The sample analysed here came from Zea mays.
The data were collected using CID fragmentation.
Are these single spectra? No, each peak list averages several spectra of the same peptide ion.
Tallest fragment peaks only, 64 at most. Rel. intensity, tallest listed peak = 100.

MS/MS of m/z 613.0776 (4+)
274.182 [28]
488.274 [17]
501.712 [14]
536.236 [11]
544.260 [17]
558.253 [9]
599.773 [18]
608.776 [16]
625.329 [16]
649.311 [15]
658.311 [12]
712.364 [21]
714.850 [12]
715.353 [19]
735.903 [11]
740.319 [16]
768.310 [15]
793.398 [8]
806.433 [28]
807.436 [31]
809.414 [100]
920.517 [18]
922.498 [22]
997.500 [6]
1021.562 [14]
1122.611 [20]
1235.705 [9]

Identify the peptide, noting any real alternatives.
VIGWYHSHPHITVLPSHVDVR
ID confidence: 99%
Alternative assignments: -

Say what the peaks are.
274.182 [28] y2
488.274 [17] y4
501.712 [14] ?
536.236 [11] internal-PSHVD
544.260 [17] ?
558.253 [9] ?
599.773 [18] ?
608.776 [16] ?
625.329 [16] y5
649.311 [15] ?
658.311 [12] ?
712.364 [21] y6
714.850 [12] b12++
715.353 [19] b12++ isotope
735.903 [11] ?
740.319 [16] ?
768.310 [15] ?
793.398 [8] ?
806.433 [28] ?
807.436 [31] ?
809.414 [100] y7
920.517 [18] ?
922.498 [22] y8
997.500 [6] y17++
1021.562 [14] y9
1122.611 [20] y10
1235.705 [9] y11

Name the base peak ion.
Ion: y7. m/z: 809.414. Corresponds to the last 7 residues (PSHVDVR), charge 1+.